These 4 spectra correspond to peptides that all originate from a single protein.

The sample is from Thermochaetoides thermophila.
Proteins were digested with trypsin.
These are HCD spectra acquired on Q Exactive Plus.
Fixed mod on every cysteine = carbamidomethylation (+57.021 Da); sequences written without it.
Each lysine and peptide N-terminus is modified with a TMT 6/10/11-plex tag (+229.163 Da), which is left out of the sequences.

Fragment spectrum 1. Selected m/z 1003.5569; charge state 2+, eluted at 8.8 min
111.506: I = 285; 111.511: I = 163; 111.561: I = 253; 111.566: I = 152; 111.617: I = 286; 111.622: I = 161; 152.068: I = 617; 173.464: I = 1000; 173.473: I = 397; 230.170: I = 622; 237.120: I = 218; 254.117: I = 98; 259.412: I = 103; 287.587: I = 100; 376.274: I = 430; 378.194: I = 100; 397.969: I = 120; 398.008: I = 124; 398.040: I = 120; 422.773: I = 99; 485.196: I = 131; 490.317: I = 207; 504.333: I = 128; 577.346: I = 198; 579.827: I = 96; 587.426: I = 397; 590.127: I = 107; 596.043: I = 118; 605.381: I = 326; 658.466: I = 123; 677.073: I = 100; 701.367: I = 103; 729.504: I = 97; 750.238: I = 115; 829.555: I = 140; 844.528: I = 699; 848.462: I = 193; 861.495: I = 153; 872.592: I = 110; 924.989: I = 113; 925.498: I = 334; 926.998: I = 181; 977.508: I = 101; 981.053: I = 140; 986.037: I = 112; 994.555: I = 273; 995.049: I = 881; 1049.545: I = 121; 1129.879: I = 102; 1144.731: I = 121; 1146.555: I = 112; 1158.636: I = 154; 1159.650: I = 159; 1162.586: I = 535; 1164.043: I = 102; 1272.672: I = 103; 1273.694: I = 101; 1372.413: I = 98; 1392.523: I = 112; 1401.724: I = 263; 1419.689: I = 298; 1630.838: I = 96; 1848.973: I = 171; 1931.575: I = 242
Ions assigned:
230.170	whole tag
376.274	y1
504.333	y2
579.827	b7^2
587.426	b1
605.381	y3
658.466	b2
701.367	b9^2
729.504	b3
844.528	b4
848.462	y5
977.508	y6
994.555	p-H2O^2
995.049	p-NH3^2
1158.636	b7
1162.586	y8
1272.672	b8
1401.724	b9
1419.689	y11
1630.838	b11
Rank 1: KAADNAENETQK
Match confidence: 99%

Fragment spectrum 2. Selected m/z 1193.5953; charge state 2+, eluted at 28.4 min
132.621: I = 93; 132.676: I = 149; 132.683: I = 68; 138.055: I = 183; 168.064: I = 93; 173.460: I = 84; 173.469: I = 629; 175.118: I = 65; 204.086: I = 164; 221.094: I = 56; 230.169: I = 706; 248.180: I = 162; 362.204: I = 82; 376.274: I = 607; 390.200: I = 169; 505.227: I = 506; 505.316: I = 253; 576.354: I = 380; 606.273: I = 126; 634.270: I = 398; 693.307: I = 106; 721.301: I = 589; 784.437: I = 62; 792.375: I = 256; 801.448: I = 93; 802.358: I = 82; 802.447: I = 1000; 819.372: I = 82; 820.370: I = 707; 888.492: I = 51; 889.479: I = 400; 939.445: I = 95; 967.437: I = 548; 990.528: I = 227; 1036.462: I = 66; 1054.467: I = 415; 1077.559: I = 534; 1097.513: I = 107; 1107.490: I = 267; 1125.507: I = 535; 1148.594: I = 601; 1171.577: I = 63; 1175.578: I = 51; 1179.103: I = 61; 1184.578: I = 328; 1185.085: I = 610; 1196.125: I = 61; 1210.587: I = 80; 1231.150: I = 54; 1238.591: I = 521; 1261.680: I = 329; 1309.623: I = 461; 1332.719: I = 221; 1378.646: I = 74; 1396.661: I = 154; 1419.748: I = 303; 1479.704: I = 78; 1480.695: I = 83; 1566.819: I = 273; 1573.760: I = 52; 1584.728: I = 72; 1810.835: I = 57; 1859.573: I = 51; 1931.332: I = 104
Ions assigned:
230.169	whole tag
362.204	a1
376.274	y1
390.200	b1
505.227	b2
505.316	y2
576.354	y3
606.273	a3
634.270	b3
693.307	a4
721.301	b4
784.437	y5-H2O
792.375	a5
802.358	b5-H2O
802.447	y5
820.370	b5
889.479	y6
939.445	a6
967.437	b6
990.528	y7
1036.462	b7-H2O
1054.467	b7
1077.559	y8
1097.513	a8
1107.490	b8-H2O
1125.507	b8
1148.594	y9
1184.578	p-H2O^2
1185.085	p-NH3^2
1210.587	a9
1238.591	b9
1261.680	y10
1309.623	b10
1332.719	y11
1378.646	b11-H2O
1396.661	b11
1419.748	y12
1479.704	b12-H2O
1480.695	b12-H2O 13C
1566.819	y13
1584.728	b13
1810.835	b15
Rank 1: CDESVFSALASTSPEAEK
Match confidence: 99%

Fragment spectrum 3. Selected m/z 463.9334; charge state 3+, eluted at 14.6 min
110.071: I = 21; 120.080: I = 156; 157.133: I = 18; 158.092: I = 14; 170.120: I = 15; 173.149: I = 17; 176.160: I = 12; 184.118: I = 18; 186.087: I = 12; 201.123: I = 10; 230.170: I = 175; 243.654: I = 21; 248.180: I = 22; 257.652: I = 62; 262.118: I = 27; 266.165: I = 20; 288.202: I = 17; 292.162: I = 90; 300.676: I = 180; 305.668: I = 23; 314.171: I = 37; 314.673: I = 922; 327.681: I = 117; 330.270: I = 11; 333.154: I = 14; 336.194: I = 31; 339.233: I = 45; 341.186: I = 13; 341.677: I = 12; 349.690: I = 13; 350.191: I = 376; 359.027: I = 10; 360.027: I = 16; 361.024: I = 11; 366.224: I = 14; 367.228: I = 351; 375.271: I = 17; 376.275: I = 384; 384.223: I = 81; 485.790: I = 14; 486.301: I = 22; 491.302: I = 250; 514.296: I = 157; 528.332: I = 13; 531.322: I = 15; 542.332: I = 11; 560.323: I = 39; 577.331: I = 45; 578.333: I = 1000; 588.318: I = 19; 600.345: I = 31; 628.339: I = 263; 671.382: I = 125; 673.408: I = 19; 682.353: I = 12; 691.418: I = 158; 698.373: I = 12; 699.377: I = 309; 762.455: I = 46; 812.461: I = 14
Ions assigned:
110.071	Imm-H
120.080	Imm-F
158.092	internal NA-CO
184.118	b1^2
186.087	internal NA
201.123	internal LS
230.170	whole tag
257.652	b2^2
262.118	internal FN
305.668	b3-H2O^2
314.673	b3^2
333.154	internal FNA
339.233	a1
341.186	b4-H2O^2
341.677	b4-NH3^2
350.191	b4^2
367.228	b1
376.275	y1
486.301	a2
491.302	y2
514.296	b2
560.323	y3-H2O
578.333	y3
600.345	a3
628.339	b3
671.382	a4
673.408	y4-H2O
682.353	b4-NH3
691.418	y4
699.377	b4
762.455	y5
812.461	b5
Rank 1: HFNALSDK
Match confidence: 99%

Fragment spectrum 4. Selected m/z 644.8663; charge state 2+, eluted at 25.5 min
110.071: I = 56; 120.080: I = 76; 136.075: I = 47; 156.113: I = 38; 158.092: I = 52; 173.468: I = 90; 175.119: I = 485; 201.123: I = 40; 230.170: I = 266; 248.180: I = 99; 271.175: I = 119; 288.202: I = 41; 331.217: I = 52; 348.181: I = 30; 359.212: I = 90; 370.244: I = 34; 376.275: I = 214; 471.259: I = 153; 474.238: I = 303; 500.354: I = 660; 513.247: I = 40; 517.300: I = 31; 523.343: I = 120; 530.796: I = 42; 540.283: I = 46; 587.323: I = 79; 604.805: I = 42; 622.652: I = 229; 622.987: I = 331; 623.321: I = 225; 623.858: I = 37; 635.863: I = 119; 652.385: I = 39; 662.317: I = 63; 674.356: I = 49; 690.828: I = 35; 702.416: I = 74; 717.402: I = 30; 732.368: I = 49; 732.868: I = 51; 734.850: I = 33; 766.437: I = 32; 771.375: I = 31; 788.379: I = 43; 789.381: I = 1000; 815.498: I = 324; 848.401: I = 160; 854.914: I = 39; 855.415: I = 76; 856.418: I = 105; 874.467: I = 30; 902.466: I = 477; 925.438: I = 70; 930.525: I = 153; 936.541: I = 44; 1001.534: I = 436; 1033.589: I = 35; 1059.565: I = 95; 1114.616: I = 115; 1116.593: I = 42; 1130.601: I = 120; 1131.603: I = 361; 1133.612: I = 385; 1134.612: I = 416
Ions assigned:
158.092	y1-NH3
175.119	y1
201.123	internal LS
230.170	whole tag
271.175	y2-NH3
288.202	y2
331.217	a1
359.212	b1
370.244	y3-NH3
474.238	b2
500.354	y4
587.323	b3
635.863	p-H2O^2
674.356	b4
702.416	y6
771.375	b5-H2O
789.381	b5
815.498	y7
874.467	a6
902.466	b6
930.525	y8
1001.534	b7
1114.616	b8
Rank 1: EDLSDLVIR
Match confidence: 99%

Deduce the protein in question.
Dipeptidyl peptidase 3 (CTHT_0009590, G0S0D1, Chaetomium thermophilum).

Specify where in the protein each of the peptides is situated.
HFNALSDK (25-32), CDESVFSALASTSPEAEK (120-137), KAADNAENETQK (263-274), EDLSDLVIR (598-606).

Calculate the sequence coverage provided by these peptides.
That is 47 of 717 residues, so 7%.